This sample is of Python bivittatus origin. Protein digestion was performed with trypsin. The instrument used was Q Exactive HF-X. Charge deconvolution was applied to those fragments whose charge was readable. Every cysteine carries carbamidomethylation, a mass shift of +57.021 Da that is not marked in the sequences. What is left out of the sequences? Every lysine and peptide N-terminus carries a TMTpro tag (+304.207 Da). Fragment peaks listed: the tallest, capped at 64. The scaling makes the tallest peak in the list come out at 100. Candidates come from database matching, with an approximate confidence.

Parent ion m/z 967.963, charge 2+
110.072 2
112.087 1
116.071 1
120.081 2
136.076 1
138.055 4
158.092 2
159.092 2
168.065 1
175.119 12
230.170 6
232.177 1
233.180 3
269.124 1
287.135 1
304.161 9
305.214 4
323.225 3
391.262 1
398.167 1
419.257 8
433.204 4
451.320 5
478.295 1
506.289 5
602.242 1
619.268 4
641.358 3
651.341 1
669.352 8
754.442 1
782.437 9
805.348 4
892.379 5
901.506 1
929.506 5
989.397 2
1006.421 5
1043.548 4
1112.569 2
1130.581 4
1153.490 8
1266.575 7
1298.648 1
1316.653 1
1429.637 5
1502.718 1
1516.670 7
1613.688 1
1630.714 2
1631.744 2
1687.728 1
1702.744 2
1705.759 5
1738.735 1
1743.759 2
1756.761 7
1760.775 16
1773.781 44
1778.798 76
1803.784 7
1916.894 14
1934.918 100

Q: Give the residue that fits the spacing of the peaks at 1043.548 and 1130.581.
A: Here the gap is 87.033, a match for serine (S) with its residue mass of 87.032.

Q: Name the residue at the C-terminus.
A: Residue: arginine (R).

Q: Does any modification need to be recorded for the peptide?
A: No, none to report.

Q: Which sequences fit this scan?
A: NSYLFNSWGEEER (high, 99%)

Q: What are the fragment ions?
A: 175.119 [y1+], 304.161 [y2+], 433.204 [y3+], 619.268 [y5+], 805.348 [y6+], 892.379 [y7+], 1006.421 [y8+], 1153.490 [y9+], 1266.575 [y10+], 1429.637 [y11+], 1516.670 [y12+], 419.257 [b1+], 506.289 [b2+], 669.352 [b3+], 782.437 [b4+], 929.506 [b5+], 1043.548 [b6+], 1130.581 [b7+], 1316.653 [b8+], 1502.718 [b10+], 158.092 [y1-NH3+], 287.135 [y2-NH3+], 602.242 [y5-NH3+], 989.397 [y8-NH3+], 651.341 [b3-H2O+], 1112.569 [b7-H2O+], 1298.648 [b8-H2O+], 391.262 [a1+], 478.295 [a2+], 641.358 [a3+], 754.442 [a4+], 901.506 [a5+], 1934.918 [precursor+], 112.087 [immonium R-NH3], 120.081 [immonium F], 136.076 [immonium Y], 159.092 [immonium W], 305.214 [intact tag]

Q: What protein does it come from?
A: Galectin (LGALS8, A0A9F5J006), residues 222 to 234.